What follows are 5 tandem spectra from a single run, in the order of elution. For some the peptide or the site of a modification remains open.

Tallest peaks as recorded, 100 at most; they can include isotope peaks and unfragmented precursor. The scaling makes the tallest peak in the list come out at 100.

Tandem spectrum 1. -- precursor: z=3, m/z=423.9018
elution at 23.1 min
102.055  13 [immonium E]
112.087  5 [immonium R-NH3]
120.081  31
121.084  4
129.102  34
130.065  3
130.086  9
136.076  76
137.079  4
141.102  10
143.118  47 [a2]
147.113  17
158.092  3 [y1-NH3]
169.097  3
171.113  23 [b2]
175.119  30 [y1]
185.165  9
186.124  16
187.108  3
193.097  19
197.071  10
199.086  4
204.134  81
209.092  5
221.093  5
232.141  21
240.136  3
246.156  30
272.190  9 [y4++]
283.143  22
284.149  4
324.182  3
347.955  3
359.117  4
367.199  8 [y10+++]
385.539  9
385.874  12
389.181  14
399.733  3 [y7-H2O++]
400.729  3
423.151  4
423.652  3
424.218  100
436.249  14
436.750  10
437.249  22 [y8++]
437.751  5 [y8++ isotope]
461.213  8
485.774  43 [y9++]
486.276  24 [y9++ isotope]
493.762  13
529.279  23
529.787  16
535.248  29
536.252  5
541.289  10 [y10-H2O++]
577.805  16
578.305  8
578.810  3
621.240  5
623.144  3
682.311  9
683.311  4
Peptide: GLEPGTGDVLRR
Chance of being right: 90%
Share of listed intensity explained: 25%
Bonds covered: 5 of 11
From protein: Methyltransferase (CCNA_01056, A0A0H3C6D5)
Species: Caulobacter vibrioides

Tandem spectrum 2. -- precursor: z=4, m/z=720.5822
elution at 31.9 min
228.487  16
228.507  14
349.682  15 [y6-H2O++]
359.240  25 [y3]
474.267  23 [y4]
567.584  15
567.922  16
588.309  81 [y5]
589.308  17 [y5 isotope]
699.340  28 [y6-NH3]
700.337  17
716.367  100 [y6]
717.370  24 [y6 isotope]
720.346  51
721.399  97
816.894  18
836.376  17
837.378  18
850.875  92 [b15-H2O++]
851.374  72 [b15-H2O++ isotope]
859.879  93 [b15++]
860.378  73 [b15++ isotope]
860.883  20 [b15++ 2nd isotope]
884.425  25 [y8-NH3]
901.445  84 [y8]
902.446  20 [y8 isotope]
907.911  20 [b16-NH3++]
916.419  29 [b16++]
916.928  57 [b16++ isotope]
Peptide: EAWADHHLGDRDSLDLM[Oxidation]GQQNDLAR
Chance of being right: 90%
Share of listed intensity explained: 76%
Bonds covered: 7 of 24
From protein: beta-glucosidase (CCNA_03149, A0A0H3CBJ4)
Species: Caulobacter vibrioides

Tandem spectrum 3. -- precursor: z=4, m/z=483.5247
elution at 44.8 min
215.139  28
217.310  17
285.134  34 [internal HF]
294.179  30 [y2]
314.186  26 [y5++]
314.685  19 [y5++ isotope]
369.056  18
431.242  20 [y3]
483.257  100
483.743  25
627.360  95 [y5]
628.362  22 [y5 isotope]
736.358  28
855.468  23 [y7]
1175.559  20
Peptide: VDEHQLIKIEVPVHFK
Chance of being right: 90%
Share of listed intensity explained: 53%
Bonds covered: 4 of 15
From protein: Large ribosomal subunit protein bL25 (rplY, B8GZU9)
Species: Caulobacter vibrioides

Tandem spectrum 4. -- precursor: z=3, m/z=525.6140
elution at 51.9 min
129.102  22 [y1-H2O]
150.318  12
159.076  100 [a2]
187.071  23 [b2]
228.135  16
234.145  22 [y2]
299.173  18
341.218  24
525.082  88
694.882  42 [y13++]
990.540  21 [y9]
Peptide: DAGDILSKELEAVSK
Chance of being right: 60%

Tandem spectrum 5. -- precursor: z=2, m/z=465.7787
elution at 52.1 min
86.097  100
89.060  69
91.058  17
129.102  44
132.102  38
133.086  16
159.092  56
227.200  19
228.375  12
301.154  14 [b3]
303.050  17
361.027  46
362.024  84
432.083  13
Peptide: KGDRVVTR
Chance of being right: 60%

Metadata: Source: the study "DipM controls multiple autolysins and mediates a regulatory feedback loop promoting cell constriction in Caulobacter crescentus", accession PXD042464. Taxon: Caulobacter vibrioides. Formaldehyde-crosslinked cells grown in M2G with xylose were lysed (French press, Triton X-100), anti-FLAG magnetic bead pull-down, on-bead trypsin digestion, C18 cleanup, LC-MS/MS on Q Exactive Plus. Conditions of this sample: strain: NA1000 derivative; material: cells; extract: anti-FLAG co-immunoprecipitation after formaldehyde crosslinking. Digested with trypsin. Mass spectrometer Q Exactive Plus, fragmentation HCD.